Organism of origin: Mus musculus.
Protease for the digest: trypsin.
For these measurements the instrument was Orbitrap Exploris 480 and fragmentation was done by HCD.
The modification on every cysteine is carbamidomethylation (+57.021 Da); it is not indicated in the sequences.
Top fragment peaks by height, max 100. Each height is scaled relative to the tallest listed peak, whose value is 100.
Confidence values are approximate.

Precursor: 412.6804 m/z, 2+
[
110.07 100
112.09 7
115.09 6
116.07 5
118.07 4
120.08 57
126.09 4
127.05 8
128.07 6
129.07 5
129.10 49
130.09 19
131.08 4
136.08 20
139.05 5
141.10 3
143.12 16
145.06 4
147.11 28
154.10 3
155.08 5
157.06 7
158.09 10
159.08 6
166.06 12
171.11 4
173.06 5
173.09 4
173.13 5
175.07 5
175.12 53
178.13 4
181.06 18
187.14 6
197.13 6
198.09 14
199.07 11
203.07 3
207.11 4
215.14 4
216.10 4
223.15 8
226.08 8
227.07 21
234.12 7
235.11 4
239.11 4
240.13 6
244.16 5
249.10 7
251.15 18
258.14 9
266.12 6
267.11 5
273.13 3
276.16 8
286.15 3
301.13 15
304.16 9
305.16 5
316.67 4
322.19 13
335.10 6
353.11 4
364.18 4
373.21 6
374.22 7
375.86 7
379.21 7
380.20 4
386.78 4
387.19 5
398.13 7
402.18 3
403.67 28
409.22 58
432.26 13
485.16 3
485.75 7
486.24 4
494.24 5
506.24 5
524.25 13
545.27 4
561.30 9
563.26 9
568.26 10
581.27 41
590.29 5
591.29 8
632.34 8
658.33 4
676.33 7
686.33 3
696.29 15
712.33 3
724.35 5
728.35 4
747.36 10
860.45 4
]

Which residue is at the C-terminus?
That is arginine (R).

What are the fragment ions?
175.12 -> y1 +R, 322.19 -> y2 +F, 409.22 -> y3 +S, 524.25 -> y4 +D, 581.27 -> y5 +G, 696.29 -> y6 +D, 158.09 -> y1-NH3, 305.16 -> y2-NH3, 506.24 -> y4-H2O, 563.26 -> y5-H2O, 226.08 -> b2-H2O, 227.07 -> b2-NH3, 398.13 -> b4-H2O, 485.16 -> b5-H2O, 216.10 -> a2, 403.67 -> parent-H2O^2, 112.09 -> immonium R-NH3, 120.08 -> immonium F

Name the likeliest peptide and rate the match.
QDGDSFR
Reliability: very high
Looks chimeric with: LHQLDAEKER, 3+, precursor 413.55. Ions: 251.15 -> b2, 304.16 -> y2, 379.21 -> b3, 432.26 -> y3, 561.30 -> y4, 632.34 -> y5, 747.36 -> y6, 860.45 -> y7